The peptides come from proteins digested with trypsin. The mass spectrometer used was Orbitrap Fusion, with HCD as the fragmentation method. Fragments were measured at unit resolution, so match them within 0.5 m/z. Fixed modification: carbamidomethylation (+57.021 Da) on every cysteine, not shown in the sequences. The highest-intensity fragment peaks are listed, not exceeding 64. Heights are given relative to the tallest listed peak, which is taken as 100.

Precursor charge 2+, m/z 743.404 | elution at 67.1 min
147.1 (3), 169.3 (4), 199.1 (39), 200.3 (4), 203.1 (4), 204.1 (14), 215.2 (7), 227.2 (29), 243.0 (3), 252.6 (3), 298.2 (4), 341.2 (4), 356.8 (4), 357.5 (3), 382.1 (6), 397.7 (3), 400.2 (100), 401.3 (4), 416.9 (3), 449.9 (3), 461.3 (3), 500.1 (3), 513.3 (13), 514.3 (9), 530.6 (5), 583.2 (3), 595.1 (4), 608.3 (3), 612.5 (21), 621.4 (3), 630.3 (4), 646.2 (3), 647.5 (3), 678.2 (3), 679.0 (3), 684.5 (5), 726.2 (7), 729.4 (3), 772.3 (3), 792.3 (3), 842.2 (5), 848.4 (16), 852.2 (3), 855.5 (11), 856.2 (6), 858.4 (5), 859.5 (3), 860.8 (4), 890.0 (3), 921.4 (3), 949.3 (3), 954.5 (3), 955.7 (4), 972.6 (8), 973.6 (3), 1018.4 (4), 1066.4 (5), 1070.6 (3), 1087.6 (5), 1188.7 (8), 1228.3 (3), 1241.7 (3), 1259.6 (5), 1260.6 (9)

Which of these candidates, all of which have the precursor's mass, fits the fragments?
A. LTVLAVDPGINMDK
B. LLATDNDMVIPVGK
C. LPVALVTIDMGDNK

B; LLATDNDMVIPVGK. Ion matches (b and y): 3 for A, 15 for B and 3 for C.

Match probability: 99%
Ion assignments:
147.1: y1 +K
204.1: y2 +G
400.2: y4 +PV
513.3: y5 +I
612.5: y6 +V
858.4: y8 +DM
972.6: y9 +N
1087.6: y10 +D
1188.7: y11 +T
1259.6: y12 +A
630.3: y12^2
227.2: b2 +LL
298.2: b3 +A
514.3: b5 +TD
954.5: y9-H2O
1070.6: y10-NH3
1241.7: y12-H2O
199.1: a2
401.3: y4 iso1
859.5: y8 iso1